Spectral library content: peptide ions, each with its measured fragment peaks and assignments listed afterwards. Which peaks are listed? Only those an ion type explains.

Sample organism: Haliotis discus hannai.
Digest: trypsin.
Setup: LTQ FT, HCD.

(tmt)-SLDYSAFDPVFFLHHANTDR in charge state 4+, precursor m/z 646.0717
545.313 ... 100 b(3); 120.081 ... 92 Imm-F; 230.170 ... 65 tag ion; 713.332 ... 45 y(6); 136.076 ... 42 Imm-Y; 850.390 ... 36 y(7); 795.407 ... 36 b(5); 175.119 ... 35 y(1); 777.397 ... 34 b(5)-18; 576.273 ... 32 y(5);
708.376 ... 30 b(4); 169.133 ... 28 PV-28 internal; 197.128 ... 27 PV internal; 866.445 ... 24 b(6); 344.196 ... 19 PVF internal; 629.309 ... 15 y(10)^2; 727.369 ... 14 y(12)^2; 963.475 ... 14 y(8); 425.698 ... 14 y(7)^2; 1110.543 ... 13 y(9);
317.202 ... 12 b(1); 213.087 ... 10 DP internal; 263.102 ... 10 FD internal; 430.286 ... 10 b(2); 247.144 ... 10 VF internal; 185.092 ... 9 DP-28 internal
Assignment confidence: 99%

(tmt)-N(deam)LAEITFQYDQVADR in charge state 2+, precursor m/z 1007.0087
345.197 ... 100 b(1); 230.170 ... 70 tag ion; 175.119 ... 37 y(1); 588.309 ... 29 y(5); 658.360 ... 20 b(4); 1668.821 ... 17 y(14); 458.281 ... 11 b(2); 120.081 ... 9 Imm-F; 771.445 ... 8 b(5); 136.076 ... 8 Imm-Y;
529.318 ... 8 b(3); 570.300 ... 6 y(5)-18; 571.281 ... 6 y(5)-17; 158.092 ... 5 y(1)-17; 244.093 ... 5 DQ internal; 1242.573 ... 5 y(10); 872.494 ... 5 b(6); 1355.658 ... 4 y(11); 630.366 ... 4 a(4)
Assignment confidence: 99%